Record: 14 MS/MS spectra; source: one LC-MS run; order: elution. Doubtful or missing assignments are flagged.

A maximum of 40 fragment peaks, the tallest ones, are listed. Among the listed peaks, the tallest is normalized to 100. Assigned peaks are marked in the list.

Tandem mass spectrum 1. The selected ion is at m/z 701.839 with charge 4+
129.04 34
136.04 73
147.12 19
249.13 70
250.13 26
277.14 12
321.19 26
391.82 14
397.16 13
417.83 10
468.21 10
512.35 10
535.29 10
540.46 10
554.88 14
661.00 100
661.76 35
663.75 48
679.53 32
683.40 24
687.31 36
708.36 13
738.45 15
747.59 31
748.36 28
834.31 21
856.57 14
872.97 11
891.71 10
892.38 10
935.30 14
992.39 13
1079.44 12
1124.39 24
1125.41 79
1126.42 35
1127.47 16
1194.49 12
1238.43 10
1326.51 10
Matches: no peptide assigned

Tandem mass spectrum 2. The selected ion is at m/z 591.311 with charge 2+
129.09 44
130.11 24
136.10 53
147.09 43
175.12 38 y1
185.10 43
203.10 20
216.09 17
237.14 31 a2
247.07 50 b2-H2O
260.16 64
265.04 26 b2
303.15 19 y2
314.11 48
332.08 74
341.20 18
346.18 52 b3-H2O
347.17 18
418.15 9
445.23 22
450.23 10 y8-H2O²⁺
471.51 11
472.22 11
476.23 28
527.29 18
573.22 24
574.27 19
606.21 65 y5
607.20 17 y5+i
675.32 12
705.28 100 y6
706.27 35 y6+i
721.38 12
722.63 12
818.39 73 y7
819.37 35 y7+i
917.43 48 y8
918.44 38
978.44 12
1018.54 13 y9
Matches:
* YTVIVSSEQR	99%
Formula: C51H84N14O18
Theoretical neutral mass: 1180.6088 Da
Residues the ladder does not order: S6-E8

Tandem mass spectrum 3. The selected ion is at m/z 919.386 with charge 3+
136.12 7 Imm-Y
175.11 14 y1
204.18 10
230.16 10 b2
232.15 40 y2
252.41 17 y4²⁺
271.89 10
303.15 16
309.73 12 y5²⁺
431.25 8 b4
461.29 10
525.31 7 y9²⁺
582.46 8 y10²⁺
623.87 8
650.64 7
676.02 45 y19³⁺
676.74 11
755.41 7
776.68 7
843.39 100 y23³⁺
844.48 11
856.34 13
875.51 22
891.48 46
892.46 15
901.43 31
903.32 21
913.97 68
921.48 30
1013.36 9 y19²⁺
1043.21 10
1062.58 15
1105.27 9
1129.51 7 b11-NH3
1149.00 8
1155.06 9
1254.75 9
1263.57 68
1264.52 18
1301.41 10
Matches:
* NDSNWDSGRGGNGYINGMQDDRDGR	90%
Formula: C108H162N40O44S
Theoretical neutral mass: 2755.1389 Da
Residues the ladder does not order: N1-D2, S3-N4, W5-D6, S7-I15, G17-D20, R22-D23

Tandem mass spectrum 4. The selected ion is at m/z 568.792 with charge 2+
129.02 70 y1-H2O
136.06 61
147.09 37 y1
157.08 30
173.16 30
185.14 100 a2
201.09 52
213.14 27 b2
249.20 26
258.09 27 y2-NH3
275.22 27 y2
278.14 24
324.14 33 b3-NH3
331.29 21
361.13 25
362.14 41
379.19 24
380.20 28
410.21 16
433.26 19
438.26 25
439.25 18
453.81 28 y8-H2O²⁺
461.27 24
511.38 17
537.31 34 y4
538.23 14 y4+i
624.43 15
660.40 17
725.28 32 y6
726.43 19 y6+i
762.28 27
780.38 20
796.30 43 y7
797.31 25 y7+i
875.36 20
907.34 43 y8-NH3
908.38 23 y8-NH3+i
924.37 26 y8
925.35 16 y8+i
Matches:
* VIQAGMFDQK	98%
Formula: C50H81N13O15S
Theoretical neutral mass: 1135.5696 Da
Residues the ladder does not order: V1-I2, G5-M6, F7-D8

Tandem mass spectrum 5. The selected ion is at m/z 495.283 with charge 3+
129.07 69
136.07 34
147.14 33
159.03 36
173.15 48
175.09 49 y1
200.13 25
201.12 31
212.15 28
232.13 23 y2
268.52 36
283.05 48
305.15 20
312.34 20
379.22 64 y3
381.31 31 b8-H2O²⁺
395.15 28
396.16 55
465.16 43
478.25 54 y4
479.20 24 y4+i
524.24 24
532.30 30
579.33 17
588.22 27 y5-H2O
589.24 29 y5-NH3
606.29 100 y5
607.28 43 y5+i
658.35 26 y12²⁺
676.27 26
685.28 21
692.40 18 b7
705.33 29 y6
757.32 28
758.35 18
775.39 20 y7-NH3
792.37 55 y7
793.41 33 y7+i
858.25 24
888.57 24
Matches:
* PAKGPLQSVQVFGR	99%
Formula: C67H110N20O18
Theoretical neutral mass: 1482.8307 Da
Residues the ladder does not order: P1-A2, K3-Q7

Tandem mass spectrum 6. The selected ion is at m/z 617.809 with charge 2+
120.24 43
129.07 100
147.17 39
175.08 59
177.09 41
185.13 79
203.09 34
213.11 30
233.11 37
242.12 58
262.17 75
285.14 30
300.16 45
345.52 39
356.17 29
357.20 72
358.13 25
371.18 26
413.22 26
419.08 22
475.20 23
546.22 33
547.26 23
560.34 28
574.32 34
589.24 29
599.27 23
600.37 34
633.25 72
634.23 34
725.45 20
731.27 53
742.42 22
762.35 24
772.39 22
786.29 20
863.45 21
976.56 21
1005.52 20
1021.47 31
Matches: unknown

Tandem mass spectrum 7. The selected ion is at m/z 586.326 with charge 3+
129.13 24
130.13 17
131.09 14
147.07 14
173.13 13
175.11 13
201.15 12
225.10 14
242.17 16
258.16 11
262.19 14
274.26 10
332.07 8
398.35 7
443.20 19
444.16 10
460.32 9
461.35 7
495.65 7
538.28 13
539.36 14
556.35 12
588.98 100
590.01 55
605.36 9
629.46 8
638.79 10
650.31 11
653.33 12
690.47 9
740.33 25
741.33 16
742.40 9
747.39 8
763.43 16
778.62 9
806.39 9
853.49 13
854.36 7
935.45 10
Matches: unidentified

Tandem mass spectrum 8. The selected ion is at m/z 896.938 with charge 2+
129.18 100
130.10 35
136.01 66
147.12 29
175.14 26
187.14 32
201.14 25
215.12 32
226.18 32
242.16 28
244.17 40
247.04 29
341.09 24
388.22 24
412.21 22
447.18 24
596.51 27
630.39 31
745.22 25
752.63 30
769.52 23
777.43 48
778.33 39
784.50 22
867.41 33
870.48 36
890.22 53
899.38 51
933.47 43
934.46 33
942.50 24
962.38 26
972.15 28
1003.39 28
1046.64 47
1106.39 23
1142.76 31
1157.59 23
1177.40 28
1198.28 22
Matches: none found

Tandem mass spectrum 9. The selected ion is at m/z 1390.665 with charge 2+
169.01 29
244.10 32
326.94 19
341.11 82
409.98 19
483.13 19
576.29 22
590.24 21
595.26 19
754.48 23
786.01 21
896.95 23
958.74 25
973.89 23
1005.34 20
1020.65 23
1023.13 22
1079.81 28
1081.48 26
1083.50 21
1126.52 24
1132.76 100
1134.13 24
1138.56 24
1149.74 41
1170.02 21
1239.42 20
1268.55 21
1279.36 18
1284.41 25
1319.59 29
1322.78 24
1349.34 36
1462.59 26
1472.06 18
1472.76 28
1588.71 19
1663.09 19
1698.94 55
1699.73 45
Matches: none found

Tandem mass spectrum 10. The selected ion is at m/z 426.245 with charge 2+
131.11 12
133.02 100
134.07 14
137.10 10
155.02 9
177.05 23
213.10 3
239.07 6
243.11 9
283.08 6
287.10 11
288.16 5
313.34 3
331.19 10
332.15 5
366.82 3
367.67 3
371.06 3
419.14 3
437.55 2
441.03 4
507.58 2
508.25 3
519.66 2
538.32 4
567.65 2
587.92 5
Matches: no reliable match

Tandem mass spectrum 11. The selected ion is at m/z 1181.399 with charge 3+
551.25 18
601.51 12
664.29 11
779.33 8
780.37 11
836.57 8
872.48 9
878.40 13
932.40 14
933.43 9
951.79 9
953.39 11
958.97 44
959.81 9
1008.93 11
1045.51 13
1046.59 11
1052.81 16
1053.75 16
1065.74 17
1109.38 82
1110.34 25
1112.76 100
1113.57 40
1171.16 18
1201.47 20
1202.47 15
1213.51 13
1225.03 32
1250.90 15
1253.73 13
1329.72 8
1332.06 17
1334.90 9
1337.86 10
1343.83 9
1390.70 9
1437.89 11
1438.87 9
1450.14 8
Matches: unknown

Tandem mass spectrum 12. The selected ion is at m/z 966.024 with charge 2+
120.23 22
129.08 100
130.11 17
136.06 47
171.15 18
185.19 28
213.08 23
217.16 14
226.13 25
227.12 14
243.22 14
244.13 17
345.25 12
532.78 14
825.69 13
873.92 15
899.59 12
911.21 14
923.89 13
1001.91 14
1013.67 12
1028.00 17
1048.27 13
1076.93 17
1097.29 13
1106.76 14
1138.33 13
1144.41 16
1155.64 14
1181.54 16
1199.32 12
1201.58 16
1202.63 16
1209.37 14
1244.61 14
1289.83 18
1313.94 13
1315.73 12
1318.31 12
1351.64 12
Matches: unidentified

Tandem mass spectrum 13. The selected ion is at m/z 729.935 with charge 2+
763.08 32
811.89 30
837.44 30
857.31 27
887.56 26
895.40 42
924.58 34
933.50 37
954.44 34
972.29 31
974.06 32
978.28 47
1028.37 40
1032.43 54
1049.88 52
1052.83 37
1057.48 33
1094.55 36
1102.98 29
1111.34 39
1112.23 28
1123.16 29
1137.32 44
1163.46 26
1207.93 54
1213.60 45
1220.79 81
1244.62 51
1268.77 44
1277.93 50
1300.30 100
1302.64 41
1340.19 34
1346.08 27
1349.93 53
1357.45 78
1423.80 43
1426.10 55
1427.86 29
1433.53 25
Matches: unassigned

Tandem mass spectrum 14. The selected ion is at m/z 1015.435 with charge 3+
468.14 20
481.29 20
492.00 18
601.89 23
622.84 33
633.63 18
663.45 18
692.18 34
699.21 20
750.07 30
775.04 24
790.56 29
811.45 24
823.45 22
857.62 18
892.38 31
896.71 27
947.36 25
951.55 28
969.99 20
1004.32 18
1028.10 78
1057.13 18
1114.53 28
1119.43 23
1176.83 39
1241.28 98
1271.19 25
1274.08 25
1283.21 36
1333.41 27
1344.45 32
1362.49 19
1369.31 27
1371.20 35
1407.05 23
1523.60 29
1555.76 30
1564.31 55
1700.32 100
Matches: no reliable match

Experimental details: The sample was obtained from Xenopus laevis. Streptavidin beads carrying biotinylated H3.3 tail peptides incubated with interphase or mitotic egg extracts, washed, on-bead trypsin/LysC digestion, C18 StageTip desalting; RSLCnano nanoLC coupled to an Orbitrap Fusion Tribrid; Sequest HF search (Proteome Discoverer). The proteins underwent trypsin digestion. Fragmented by HCD. Low-resolution MS/MS; allow 0.5 m/z on fragment masses.